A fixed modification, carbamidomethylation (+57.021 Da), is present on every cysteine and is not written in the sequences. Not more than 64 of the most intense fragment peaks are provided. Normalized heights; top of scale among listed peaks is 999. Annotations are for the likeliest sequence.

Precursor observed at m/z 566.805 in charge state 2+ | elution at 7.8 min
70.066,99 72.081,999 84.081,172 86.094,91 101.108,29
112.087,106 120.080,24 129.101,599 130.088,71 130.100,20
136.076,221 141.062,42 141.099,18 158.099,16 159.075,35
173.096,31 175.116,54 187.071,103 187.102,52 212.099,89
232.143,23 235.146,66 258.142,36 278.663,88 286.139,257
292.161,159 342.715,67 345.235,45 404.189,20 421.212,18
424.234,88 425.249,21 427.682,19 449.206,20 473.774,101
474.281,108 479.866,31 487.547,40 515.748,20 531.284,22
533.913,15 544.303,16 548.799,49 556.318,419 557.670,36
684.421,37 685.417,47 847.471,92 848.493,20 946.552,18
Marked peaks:
* 70.07 = immonium P
* 72.08 = immonium V
* 84.08 = immonium K-NH3
* 86.09 = immonium L/I
* 101.11 = immonium K
* 112.09 = immonium R-NH3
* 136.08 = immonium Y
* 159.08 = a2
* 175.12 = y1
* 187.07 = b2
* 232.14 = y2
* 258.14 = a3
* 278.66 = y5++
* 286.14 = b3
* 342.72 = y6++
* 449.21 = b4
* 473.77 = y8++
* 531.28 = y9++
* 556.32 = y5
* 684.42 = y6
* 847.47 = y7
* 946.55 = y8
Peptide: ADVYKPNLGR, probability 99%
Mods: none
Calculated monoisotopic mass: 1131.6037 Da
Intensity explained: 63%
Protein's organism: Brassica oleracea

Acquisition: Biological source: Brassica oleracea var. italica. Sample conditions: material: seedlings. Digestion of the proteins employed trypsin. Fragmentation by HCD; spectra measured on 6550 iFunnel Q-TOF LC/MS.